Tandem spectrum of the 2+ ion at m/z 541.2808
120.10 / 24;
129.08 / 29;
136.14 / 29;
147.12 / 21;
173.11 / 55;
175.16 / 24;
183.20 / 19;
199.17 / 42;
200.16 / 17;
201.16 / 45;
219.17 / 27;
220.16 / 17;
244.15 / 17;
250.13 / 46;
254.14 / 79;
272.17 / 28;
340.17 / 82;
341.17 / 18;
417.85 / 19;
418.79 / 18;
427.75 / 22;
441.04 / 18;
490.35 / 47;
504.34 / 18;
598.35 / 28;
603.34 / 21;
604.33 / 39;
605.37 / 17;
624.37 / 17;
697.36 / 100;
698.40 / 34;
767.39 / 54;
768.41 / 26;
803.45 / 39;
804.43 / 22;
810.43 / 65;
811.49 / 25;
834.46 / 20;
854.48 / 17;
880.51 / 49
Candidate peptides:
- GTLIVEEPHS - 0.80
- SLLYYEHR via the M+1 peak - 0.10
Neutral mass: 1080.547 Da
Ions assigned under the best match: a3 244.15, b3-H2O 254.14, b3 272.17, y3 340.17, y5 598.35, y6 697.36, y6 13C 698.40, y7 810.43, y7 13C 811.49

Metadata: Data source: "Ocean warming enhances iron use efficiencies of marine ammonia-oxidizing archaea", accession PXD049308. The sample was sourced from Nitrosopumilus maritimus SCM1. The study asks how growth temperature and iron availability interact to shape iron requirements and iron use efficiency in the marine ammonia-oxidizing archaeon Nitrosopumilus maritimus SCM1. Cultures were grown at 23, 27 and 32 °C under low-iron (250 nM) and high-iron (1.25 µM) conditions, and whole-cell proteomes were compared. Digested with trypsin. The instrument in this experiment was Orbitrap Fusion. Fragment masses are of low resolution, good to about 0.5 m/z.